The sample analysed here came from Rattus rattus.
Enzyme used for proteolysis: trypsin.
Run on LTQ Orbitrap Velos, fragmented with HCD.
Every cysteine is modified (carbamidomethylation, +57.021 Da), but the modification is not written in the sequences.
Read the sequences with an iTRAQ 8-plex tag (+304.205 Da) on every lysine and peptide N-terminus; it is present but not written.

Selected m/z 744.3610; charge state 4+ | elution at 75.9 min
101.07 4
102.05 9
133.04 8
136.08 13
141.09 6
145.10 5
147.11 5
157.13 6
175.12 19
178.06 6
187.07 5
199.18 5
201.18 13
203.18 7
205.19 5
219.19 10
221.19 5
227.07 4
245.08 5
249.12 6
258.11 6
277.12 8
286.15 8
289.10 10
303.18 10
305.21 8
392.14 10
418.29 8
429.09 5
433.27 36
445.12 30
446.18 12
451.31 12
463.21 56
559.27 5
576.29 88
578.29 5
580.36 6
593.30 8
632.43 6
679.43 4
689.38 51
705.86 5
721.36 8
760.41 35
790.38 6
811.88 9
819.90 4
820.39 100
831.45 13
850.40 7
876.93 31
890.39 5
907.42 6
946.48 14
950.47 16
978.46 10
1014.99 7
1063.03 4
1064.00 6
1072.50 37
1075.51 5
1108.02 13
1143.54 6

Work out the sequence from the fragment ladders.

For the precursor at m/z 744.3610 in charge state 4+, the neutral mass is 2973.415 Da.

y series from the C-terminal end, starting value H2O + H+ (19.018):
y1 175.12: +156.10 = R
y2 303.18: +128.06 = Q
y3 463.21: +160.03 = C(+57.02)
y4 576.29: +113.08 = L/I
y5 689.38: +113.09 = L/I
y6 760.41: +71.03 = A
y7 831.45: +71.04 = A
y8 946.48: +115.03 = D
y9 1075.51: +129.03 = E
What remains between the final y ion and the whole peptide (MH+)? 1898.91 = an open gap

Stepping through the b ions from the N-terminus, beginning from a proton (1.007):
b1 433.27: +432.26 = Q with the terminal +304.21
b2 593.30: +160.03 = C(+57.02)
b3 721.36: +128.06 = Q
b4 850.40: +129.04 = E
b5 907.42: +57.02 = G
b6 978.46: +71.04 = A

Across the two ladders, b 978.46 to the complement of y 1075.51: 921.46 = an open gap

From these steps alone: QCQEGA{921.46}EDAALLCQR. Mass does not tell L from I, so L stands for either.

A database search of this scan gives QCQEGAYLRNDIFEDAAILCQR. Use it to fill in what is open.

Gap 921.46 -> YLRNDIF (921.471)
Peptide mass: 2973.438 Da (calculated).

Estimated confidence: fairly high, 90%
Fragment annotation:
m/z 101.07: immonium Q
m/z 102.05: immonium E
m/z 133.04: immonium C(cam)
m/z 136.08: immonium Y
m/z 175.12: y1
m/z 187.07: int EG
m/z 227.07: int ED-H2O
m/z 245.08: int ED
m/z 249.12: int FE-CO
m/z 258.11: int QE
m/z 277.12: int FE
m/z 286.15: y2-NH3
m/z 289.10: int CQ
m/z 303.18: y2
m/z 305.21: intact tag
m/z 392.14: int FED
m/z 433.27: b1
m/z 446.18: y3-NH3
m/z 463.21: y3
m/z 559.27: y4-NH3
m/z 576.29: y4
m/z 593.30: b2
m/z 689.38: y5
m/z 705.86: b9++
m/z 721.36: b3
m/z 760.41: y6
m/z 811.88: b11-NH3++
m/z 820.39: b11++
m/z 831.45: y7
m/z 850.40: b4
m/z 876.93: b12++
m/z 890.39: b5-NH3
m/z 907.42: b5
m/z 946.48: y8
m/z 950.47: b13++
m/z 978.46: b6
m/z 1014.99: b14++
m/z 1063.03: y18++
m/z 1064.00: b15-NH3++
m/z 1072.50: b15++
m/z 1075.51: y9
m/z 1108.02: b16++
m/z 1143.54: b17++